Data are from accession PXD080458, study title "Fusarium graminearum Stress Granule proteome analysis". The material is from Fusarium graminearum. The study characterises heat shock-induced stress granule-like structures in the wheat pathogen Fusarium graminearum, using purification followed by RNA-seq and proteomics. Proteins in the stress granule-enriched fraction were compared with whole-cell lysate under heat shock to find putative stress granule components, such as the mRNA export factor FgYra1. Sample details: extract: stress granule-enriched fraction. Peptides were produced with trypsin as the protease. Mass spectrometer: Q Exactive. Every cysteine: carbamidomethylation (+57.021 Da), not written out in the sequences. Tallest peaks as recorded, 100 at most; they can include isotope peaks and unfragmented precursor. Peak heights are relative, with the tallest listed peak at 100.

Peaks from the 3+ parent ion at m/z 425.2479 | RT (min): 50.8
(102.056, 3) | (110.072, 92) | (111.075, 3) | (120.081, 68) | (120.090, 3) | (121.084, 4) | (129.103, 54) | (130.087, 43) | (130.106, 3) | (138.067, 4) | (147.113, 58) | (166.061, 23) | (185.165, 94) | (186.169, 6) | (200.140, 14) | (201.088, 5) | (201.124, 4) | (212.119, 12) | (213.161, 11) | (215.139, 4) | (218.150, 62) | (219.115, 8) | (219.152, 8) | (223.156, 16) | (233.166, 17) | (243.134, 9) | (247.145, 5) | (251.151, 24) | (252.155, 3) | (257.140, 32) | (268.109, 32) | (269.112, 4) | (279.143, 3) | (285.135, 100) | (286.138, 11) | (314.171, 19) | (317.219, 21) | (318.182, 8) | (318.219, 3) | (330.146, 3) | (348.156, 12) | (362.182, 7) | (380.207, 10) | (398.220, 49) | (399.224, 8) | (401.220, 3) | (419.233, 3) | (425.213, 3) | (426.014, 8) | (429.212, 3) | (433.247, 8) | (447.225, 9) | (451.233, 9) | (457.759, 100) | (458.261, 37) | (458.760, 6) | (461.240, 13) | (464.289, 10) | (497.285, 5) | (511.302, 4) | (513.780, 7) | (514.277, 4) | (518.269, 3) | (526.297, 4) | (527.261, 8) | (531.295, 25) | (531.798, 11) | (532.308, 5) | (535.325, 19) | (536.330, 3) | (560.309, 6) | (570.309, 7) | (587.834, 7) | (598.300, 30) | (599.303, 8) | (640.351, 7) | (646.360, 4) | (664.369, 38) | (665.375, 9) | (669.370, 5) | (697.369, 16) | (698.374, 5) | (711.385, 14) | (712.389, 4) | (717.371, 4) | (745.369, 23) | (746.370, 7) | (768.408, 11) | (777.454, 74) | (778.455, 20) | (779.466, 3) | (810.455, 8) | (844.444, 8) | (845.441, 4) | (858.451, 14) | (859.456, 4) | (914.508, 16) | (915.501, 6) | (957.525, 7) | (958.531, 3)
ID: VIFHLEAFVAK, confident
Modified residues: none
Calculated mass: 1272.7230 Da
Precursor error: -0.9 ppm
Explained intensity: 79%
Bonds covered: 10 of 10
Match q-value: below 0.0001
Source protein: Replication factor C subunit 5 (FUG_LOCUS431687, A0A2H3FDZ2)
Protein's organism: Gibberella zeae
Fragment ions:
102.056: immonium E
110.072: immonium H
111.075: immonium H 13C
120.081: immonium F
121.084: immonium F 13C
129.103: y1-H2O
130.087: y1-NH3
130.106: y1-H2O 13C
147.113: y1
185.165: a2
186.169: a2 13C
200.140: y2-H2O
201.088: int(EA)
201.124: y2-NH3
213.161: b2
215.139: int(LE-CO)
218.150: y2
219.115: int(AF)
219.152: int(FV-CO)
223.156: int(HL-CO)
243.134: int(LE)
247.145: int(FV)
251.151: int(HL)
252.155: int(HL) 13C
257.140: int(FH-CO)
285.135: int(FH)
286.138: int(FH) 13C
314.171: int(LEA)
317.219: y3
318.182: int(AFV)
318.219: y3 13C
330.146: int(EAF-H2O)
348.156: int(EAF)
398.220: int(IFH)
399.224: int(IFH) 13C
447.225: int(EAFV)
451.233: int(HLEA)
457.759: y8^2
458.261: y8^2 13C
458.760: y8^2 13C2
461.240: int(LEAF)
464.289: y4
497.285: b4
511.302: int(IFHL)
527.261: int(FHLE)
531.295: y9^2
531.798: y9^2 13C
535.325: y5
536.330: y5 13C
587.834: y10^2
646.360: y6-H2O
664.369: y6
665.375: y6 13C
777.454: y7
778.455: y7 13C
810.455: b7
914.508: y8
957.525: b8
958.531: b8 13C